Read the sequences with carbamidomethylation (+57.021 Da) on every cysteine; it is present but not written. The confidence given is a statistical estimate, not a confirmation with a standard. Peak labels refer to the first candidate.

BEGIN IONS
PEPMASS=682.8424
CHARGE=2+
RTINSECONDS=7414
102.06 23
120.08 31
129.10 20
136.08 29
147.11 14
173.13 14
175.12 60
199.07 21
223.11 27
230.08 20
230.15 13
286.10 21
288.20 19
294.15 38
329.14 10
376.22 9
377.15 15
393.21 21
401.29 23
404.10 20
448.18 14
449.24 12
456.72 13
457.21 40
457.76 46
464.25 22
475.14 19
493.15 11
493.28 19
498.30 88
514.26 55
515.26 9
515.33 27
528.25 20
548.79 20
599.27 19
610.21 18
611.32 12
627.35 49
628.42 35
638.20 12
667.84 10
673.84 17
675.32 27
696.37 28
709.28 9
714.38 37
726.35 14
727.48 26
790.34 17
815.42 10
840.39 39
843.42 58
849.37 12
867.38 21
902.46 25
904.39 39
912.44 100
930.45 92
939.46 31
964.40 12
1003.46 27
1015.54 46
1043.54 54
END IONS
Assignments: 136.08 = immonium Y; 175.12 = y1; 223.11 = a2; 288.20 = y2; 376.22 = internal YVL; 401.29 = y3; 404.10 = b3; 475.14 = b4; 498.30 = y4-NH3; 515.33 = y4; 548.79 = y9-H2O^2+; 610.21 = a5; 638.20 = b5; 673.84 = prec-H2O^2+; 727.48 = y6; 964.40 = b8
Call: SYEAYVLNIIR, carrying an aluminium ion in place of three protons (+23.958 Da) at an undetermined site (probable, 90%)
Taxon: Mus musculus

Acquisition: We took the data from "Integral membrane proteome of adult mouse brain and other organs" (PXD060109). Source organism: Mus musculus. The sample: genotype: wild type; material: kidney; extract: integral membrane fraction (carbonate-extracted); time: adult. Digested with trypsin.